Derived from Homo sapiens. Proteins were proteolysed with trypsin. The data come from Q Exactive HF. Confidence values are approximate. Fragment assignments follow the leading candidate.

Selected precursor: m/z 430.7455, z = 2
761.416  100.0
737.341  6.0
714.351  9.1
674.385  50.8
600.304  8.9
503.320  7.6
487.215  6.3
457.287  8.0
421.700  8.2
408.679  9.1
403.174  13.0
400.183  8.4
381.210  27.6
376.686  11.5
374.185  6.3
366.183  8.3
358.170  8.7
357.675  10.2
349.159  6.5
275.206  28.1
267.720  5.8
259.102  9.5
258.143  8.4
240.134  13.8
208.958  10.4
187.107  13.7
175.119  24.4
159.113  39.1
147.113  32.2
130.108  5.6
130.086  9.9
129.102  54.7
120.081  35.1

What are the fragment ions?
129.10 [y1-H2O] | 130.09 [y1-NH3] | 147.11 [y1] | 159.11 [a2] | 187.11 [b2] | 240.13 [internal-EK-H2O] | 258.14 [internal-EK] | 259.10 [internal-SGN] | 275.21 [y2] | 358.17 [b4] | 381.21 [y7 2+] | 400.18 [internal-GNVE] | 503.32 [y4] | 674.39 [y6] | 761.42 [y7]

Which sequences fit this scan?
#1 VSGNVEKK (almost certain)

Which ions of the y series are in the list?
y1, y2, y4, y6 and y7.